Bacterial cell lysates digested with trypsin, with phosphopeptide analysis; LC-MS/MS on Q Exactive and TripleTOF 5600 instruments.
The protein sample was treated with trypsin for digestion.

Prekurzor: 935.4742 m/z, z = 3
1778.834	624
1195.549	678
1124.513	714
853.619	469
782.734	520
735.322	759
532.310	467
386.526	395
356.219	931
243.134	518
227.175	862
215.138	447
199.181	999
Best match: ILEIEGLPDIKMEQAFELSDASAER
Est. probability: 0.60
Peak assignments:
199.181 a2
215.138 internal LE-CO
227.175 b2
243.134 internal LE
356.219 b3
735.322 y7
1124.513 y10
1195.549 y11